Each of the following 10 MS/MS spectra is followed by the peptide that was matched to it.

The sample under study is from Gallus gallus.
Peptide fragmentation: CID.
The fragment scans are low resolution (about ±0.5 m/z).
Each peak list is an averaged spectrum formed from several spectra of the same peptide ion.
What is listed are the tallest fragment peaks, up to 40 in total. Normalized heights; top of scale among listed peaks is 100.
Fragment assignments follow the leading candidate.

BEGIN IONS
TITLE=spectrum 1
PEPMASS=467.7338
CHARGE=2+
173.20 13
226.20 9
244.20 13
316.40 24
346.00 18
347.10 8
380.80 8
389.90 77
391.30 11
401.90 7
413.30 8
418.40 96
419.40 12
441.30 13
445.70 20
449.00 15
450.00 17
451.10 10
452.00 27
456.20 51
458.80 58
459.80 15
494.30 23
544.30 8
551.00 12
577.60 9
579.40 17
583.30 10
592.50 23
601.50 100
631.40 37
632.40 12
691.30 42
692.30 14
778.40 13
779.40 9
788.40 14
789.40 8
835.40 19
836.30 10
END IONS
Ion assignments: 244.20 y2 +PK, 391.30 y3 +F, 494.30 y4 +C, 631.40 y5 +H, 316.40 y5++, 778.40 y6 +F, 389.90 y6++, 835.40 y7 +G, 418.40 y7++, 441.30 b4, 544.30 b5 +C, 691.30 b6 +F, 788.40 b7 +P, 226.20 y2-H2O, 380.80 y6-H2O++, 413.30 a4, 458.80 precursor-H2O++, 632.40 y5 13C, 692.30 b6 13C, 789.40 b7 13C, 836.30 y7 13C
Putative peptide: VGFHCFPK
Match probability: 0.99
Other contenders: n/a
Calculated mass: 933.4531 Da
Protein: Vitellogenin-1 (VTG1, P87498)

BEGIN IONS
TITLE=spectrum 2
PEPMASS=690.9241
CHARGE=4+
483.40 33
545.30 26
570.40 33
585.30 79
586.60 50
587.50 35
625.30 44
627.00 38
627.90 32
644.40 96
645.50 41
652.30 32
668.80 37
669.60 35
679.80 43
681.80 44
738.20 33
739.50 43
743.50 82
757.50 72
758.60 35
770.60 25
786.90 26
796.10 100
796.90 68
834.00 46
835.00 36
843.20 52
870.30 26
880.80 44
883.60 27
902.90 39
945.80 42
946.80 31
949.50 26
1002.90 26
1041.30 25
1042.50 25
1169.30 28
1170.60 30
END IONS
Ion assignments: 545.30 y5, 644.40 y6 +V, 757.50 y7 +L, 870.30 y8 +I, 585.30 b6, 880.80 b17++, 1002.90 b19++ +MI, 645.50 y6 13C, 758.60 y7 13C
Putative peptide: MLAAVVLLETKPGLPILMILVDAVLK
Match probability: 0.90
Other contenders: n/a
Calculated mass: 2759.6672 Da
Protein: Vitellogenin-1 (VTG1, P87498)

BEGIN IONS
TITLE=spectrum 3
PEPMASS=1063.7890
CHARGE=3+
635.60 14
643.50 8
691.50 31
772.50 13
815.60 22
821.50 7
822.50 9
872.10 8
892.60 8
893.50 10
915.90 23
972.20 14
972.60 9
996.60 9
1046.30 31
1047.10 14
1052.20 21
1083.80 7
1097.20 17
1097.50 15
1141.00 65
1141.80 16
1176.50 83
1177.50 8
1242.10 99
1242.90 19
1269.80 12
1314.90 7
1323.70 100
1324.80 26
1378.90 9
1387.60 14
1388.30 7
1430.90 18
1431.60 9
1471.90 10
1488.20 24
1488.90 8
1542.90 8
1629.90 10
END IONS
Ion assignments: 643.50 y5, 772.50 y6 +E, 996.60 y8 +SH, 1083.80 y9 +S, 1269.80 y10 +W, 635.60 y10++, 1471.90 y12 +SD, 1629.90 y14 +SA, 872.10 y15++ +L, 972.20 y17++ +LS, 1097.20 y19++ +SY, 1176.50 y21++ +AS, 1430.90 y25++, 691.50 b6-NH3, 821.50 b7-H2O, 893.50 b8-NH3, 815.60 y14++ or b15-H2O++, 822.50 b7-NH3 or y22-H2O+++
Putative peptide: QSNSQYMASSYLSLSASDWSSHETYTCR
Match probability: 0.99
Other contenders: n/a
Calculated mass: 3188.3451 Da
Protein: Ig lambda chain C region (P20763)

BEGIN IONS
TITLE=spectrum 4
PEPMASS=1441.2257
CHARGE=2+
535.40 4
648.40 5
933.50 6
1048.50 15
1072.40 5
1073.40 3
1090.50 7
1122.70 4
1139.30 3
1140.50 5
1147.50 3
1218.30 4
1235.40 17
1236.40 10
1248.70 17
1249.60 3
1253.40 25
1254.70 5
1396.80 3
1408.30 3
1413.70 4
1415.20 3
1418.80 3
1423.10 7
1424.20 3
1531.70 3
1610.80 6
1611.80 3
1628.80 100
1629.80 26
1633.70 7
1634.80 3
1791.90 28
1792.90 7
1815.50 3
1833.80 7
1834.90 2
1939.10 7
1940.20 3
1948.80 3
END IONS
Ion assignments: 535.40 y5, 648.40 y6 +I, 933.50 y8 +WV, 1048.50 y9 +D, 1147.50 y10 +V, 1248.70 y11 +T, 1531.70 y14 +SPV, 1628.80 y15 +P, 1791.90 y16 +Y, 1939.10 y17 +F, 1090.50 b10, 1253.40 b11 +Y, 1633.70 b15, 1833.80 b17 +TV, 1948.80 b18 +D, 1610.80 y15-H2O, 1396.80 y25-H2O++, 1072.40 b10-H2O, 1235.40 b11-H2O, 1236.40 b11-H2O 13C, 1249.60 y11 13C, 1629.80 y15 13C, 1634.80 b15 13C, 1792.90 y16 13C, 1834.90 b17 13C, 1940.20 y17 13C
Putative peptide: ATLVCLINDFYPSPVTVDWVIDGSTR
Match probability: 0.90
Other contenders: n/a
Calculated mass: 2880.4368 Da
Protein: Ig lambda chain C region (P20763)

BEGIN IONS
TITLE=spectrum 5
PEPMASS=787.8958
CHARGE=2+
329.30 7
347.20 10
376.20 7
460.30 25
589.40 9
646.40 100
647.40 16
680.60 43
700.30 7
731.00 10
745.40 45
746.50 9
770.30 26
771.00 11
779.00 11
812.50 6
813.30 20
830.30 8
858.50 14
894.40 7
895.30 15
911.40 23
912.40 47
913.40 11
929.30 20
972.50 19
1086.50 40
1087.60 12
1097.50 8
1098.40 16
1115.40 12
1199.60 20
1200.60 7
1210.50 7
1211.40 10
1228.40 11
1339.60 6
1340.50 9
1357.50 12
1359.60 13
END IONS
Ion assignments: 347.20 y3 +EAK, 460.30 y4 +L, 589.40 y5 +E, 646.40 y6 +G, 745.40 y7 +V, 858.50 y8 +L, 972.50 y9 +N, 1086.50 y10 +N, 1199.60 y11 +L, 1359.60 y12 +C[+57.0215], 680.60 y12++, 731.00 y13++ +T, 376.20 b3 +NTC[+57.0215], 830.30 b7, 929.30 b8 +V, 1115.40 b10 +GE, 1228.40 b11 +L, 1357.50 b12 +E, 329.30 y3-H2O, 700.30 b6-NH3, 812.50 b7-H2O, 813.30 b7-NH3, 911.40 b8-H2O, 912.40 b8-NH3, 1097.50 b10-H2O, 1098.40 b10-NH3, 1210.50 b11-H2O, 1211.40 b11-NH3, 1339.60 b12-H2O, 1340.50 b12-NH3, 779.00 precursor-H2O++, 647.40 y6 13C, 746.50 y7 13C, 913.40 b8-NH3 13C, 1087.60 y10 13C
Putative peptide: NTC[+57.0215]LNNLVGELEAK
Match probability: 0.99
Other contenders: n/a
Calculated mass: 1573.7770 Da

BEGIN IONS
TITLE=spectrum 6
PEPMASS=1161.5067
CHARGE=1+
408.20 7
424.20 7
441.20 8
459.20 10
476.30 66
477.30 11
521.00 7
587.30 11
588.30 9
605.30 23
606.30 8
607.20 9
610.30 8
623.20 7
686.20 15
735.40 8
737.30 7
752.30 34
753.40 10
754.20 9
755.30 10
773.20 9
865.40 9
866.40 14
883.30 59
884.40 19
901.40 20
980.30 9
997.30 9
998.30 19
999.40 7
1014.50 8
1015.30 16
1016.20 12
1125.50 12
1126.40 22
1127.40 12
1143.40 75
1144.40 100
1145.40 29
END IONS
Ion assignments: 476.30 y4, 605.30 y5 +E, 752.30 y6 +F, 1014.50 y8 +MM, 686.20 b5, 773.20 b6 +S, 901.40 b7 +Q, 1015.30 b8 +N, 459.20 y4-NH3, 587.30 y5-H2O, 865.40 y7-H2O, 755.30 b6-H2O, 997.30 b8-H2O, 883.30 y7 or b7-H2O, 1143.40 precursor-H2O, 1144.40 precursor-NH3, 477.30 y4 13C, 606.30 y5 13C, 753.40 y6 13C, 1016.20 b8 13C
Putative peptide: FMMFESQNK
Match probability: 0.99
Other contenders: n/a
Calculated mass: 1160.4995 Da
Protein: Ovotransferrin (P02789)

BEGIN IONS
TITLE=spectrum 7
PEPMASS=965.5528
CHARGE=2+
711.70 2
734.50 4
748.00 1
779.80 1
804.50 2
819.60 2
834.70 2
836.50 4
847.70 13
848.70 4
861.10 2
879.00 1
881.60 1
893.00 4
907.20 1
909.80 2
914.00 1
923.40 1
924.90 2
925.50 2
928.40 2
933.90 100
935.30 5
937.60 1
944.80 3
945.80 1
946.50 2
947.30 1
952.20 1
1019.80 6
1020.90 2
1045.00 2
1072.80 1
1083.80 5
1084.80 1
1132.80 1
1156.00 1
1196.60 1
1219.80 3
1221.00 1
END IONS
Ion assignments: 711.70 y6, 1083.80 y9 +PQM[+15.9949], 734.50 b6, 847.70 b7 +L, 944.80 b8 +P, 1219.80 b10 +QM[+15.9949], 848.70 b7 13C, 945.80 b8 13C, 1084.80 y9 13C, 1221.00 b10 13C
Putative peptide: YRFPAVLPQM[+15.9949]PLQLIK
Match probability: 0.90
Other contenders: n/a
Calculated mass: 1929.0910 Da
Protein: Vitellogenin-2 (VTG2, P02845)

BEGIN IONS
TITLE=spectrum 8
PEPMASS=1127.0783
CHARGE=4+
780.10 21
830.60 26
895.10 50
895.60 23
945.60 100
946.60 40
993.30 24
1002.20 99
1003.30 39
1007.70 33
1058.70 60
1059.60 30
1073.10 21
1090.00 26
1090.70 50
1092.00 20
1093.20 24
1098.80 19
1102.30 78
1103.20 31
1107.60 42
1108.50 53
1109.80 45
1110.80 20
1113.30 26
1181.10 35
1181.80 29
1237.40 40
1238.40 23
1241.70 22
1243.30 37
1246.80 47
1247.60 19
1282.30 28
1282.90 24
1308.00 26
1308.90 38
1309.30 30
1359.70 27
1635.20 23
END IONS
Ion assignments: 780.10 y13++, 830.60 y14++ +T, 895.10 y15++ +E, 945.60 y16++ +T, 1002.20 y17++ +L, 1058.70 y18++ +L, 1102.30 y19++ +S, 1181.10 y21++ +AS, 1246.80 y22++ +M, 1282.30 y23++ +A, 1635.20 y30++, 1007.70 b19++, 1073.10 b20++ +M, 1108.50 b21++ +A, 1308.90 b25++, 1359.70 b26++ +T, 1243.30 b24-H2O++
Putative peptide: MTACIVLFETKPSLPIVVAMASSLLTETSLQVTSFMYSHMK
Match probability: 0.90
Other contenders: n/a
Calculated mass: 4504.2840 Da

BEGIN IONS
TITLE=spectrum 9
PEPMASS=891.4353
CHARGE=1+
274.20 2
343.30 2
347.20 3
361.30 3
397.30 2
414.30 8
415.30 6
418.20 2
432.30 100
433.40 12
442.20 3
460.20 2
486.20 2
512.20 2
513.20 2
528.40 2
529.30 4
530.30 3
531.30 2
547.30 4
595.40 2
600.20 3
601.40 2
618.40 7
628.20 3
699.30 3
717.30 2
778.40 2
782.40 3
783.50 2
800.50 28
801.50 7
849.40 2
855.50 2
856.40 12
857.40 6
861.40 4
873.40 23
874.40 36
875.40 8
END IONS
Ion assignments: 547.30 y5, 442.20 b4-H2O, 432.30 y4 or a4, 873.40 precursor-H2O, 874.40 precursor-NH3
Putative peptide: LC[+57.0215]ADASVR
Match probability: 0.99
Other contenders: n/a
Calculated mass: 890.4280 Da
Protein: Vitellogenin-2 (VTG2, P02845)

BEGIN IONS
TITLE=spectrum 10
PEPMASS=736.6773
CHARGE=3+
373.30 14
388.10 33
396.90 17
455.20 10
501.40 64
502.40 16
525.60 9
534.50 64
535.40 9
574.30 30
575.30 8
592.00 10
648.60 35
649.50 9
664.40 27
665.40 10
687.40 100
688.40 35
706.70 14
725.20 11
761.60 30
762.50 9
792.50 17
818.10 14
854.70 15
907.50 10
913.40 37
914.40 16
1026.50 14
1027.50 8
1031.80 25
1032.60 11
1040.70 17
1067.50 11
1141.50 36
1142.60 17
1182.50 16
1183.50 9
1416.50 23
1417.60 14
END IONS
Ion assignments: 501.40 y4, 664.40 y5 +Y, 792.50 y6 +Q, 396.90 y6++, 907.50 y7 +D, 1067.50 y8 +C[+57.0215], 534.50 y8++, 1182.50 y9 +D, 592.00 y9++, 648.60 y10++ +I, 761.60 y12++ +PE, 818.10 y13++ +I, 574.30 b4, 687.40 b5 +I, 913.40 b7 +PE, 1026.50 b8 +I, 1141.50 b9 +D, 1416.50 b11 +C[+57.0215]D, 854.70 b13++ +QY, 1031.80 b16++ +PTR, 502.40 y4 13C, 575.30 b4 13C, 665.40 y5 13C, 688.40 b5 13C, 914.40 b7 13C, 1027.50 b8 13C, 1142.60 b9 13C, 1183.50 y9 13C, 1417.60 b11 13C
Putative peptide: C[+57.0215]RQEIPEIDC[+57.0215]DQYPTRK
Match probability: 0.99
Other contenders: n/a
Calculated mass: 2207.0099 Da
Protein: Ovoinhibitor (SPINK5, P10184)